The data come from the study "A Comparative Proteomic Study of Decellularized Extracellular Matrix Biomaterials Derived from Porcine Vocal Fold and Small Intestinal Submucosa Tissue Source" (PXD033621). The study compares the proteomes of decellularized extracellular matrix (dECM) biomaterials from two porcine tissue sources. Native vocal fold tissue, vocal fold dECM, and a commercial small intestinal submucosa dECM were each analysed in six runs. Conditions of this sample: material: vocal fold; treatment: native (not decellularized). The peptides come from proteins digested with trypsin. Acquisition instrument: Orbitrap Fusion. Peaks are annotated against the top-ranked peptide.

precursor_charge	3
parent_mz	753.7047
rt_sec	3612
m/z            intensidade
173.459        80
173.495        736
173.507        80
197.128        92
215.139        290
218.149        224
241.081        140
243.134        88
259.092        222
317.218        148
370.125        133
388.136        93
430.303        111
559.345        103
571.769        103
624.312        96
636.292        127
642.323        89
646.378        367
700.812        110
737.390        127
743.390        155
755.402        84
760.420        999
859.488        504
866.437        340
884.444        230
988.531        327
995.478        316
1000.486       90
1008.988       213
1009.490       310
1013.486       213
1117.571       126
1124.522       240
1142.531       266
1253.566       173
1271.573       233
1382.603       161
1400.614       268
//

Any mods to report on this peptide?
Negative.

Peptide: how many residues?
Peptide length = 19 residues.

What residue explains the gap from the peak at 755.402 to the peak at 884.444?
A residue mass of 129.043, that of glutamate (E), matches the observed gap of 129.042.

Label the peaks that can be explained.
760.420 = y7+, 859.488 = y8+, 646.378 = y6+, 866.437 = b7-H2O+, 988.531 = y9+, 995.478 = b8-H2O+, 1009.490 = y17++ 13C, 215.139 = a2+, 1400.614 = b11+, 1142.531 = b9+, 1124.522 = b9-H2O+, 1271.573 = b10+, 884.444 = b7+, 218.149 = y2+, 259.092 = internal-EE, 1013.486 = b8+, 1008.988 = y17++, 1253.566 = b10-H2O+, 1382.603 = b11-H2O+, 743.390 = y7-NH3+, 317.218 = y3+, 241.081 = internal-EE-H2O, 370.125 = internal-EEE-H2O, 636.292 = b10++, 737.390 = b6-H2O+, 1117.571 = y10+, 430.303 = y4+, 700.812 = b11++, 559.345 = y5+, 571.769 = b9++, 624.312 = b5-H2O+, 388.136 = internal-EEE, 642.323 = b5+, 243.134 = b2+, 755.402 = b6+

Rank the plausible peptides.
ELNERLEEEEEVNSELVAK, 99%

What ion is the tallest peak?
The peak at m/z 760.420 belongs to y7+, i.e. the last 7 residues (NSELVAK), charge 1+.

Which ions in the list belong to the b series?
b2, b5, b6, b7, b8, b9, b10 and b11.

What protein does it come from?
Myosin-13 (MYH13, A0A4X1SGN4), residues 926 to 944; the same sequence is also encoded elsewhere (other genes: 4).

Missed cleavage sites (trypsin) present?
Yes, 1: after R5.